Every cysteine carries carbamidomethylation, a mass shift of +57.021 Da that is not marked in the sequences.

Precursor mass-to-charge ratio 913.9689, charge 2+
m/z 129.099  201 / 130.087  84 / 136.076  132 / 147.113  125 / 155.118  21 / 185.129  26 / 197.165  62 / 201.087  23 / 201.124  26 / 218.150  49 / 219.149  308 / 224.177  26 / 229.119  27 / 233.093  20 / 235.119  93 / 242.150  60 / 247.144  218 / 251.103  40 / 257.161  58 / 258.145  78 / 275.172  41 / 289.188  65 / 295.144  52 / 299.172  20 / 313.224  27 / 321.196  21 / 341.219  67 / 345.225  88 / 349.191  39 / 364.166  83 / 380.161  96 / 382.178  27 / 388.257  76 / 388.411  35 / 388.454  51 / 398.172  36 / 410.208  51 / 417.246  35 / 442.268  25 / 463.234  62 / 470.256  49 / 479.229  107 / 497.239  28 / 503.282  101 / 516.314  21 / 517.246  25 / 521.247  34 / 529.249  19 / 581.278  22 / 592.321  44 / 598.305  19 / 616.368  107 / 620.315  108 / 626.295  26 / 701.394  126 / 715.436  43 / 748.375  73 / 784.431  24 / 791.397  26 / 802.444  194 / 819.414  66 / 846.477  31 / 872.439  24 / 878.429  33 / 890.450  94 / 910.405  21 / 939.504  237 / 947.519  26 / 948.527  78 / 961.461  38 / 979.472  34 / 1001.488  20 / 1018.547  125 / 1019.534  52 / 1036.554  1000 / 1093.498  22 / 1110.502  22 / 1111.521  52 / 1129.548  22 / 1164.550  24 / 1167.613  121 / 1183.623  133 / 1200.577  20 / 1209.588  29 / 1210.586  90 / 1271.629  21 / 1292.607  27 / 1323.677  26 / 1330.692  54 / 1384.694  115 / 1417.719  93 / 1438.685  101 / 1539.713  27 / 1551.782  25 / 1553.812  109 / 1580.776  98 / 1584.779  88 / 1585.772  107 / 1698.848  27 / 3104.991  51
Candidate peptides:
1. FVYSFFPHTGQVQAAK	0.99
Mods: none
Molecular formula: C88H123N21O22
Monoisotopic mass: 1825.9152 Da
Intensity explained: 57%
Cleavages seen: 13 of 15
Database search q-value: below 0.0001
Observed mass: 1825.923 Da
Fragment annotation:
  147.113 y1
  218.150 y2
  289.188 y3
  417.246 y4
  516.314 y5
  701.394 y7
  802.444 y8
  939.504 y9
  470.256 y9²⁺
  1036.554 y10
  1183.623 y11
  592.321 y11²⁺
  1330.692 y12
  1417.719 y13
  1580.776 y14
  247.144 b2
  410.208 b3
  497.239 b4
  130.087 y1-NH3
  201.124 y2-NH3
  784.431 y8-H2O
  1018.547 y10-H2O
  1019.534 y10-NH3
  479.229 b4-H2O
  626.295 b5-H2O
  219.149 a2
  233.093 YS-H2O internal
  235.119 PH internal
  251.103 YS internal
  295.144 FF internal
  299.172 VQA internal
  364.166 SFF-H2O internal
  380.161 YSF-H2O internal
  382.178 SFF internal
  398.172 YSF internal
  521.247 PHTGQ internal
  620.315 PHTGQV internal
  136.076 Y immonium
Likely also present: KIAESEGYTMVLDLQK/2 at m/z 912.98, with y2 275.172, b3 313.224, y3 388.257, b4 442.268, y4 503.282, y5 616.368, y6 715.436, y7 846.477, b8 878.429, y8 947.519, b9 979.472, y10 1167.613, b11 1209.588

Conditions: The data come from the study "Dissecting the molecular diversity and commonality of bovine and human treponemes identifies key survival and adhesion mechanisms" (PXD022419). Enzymatic digestion was performed using trypsin. The instrument was Q Exactive.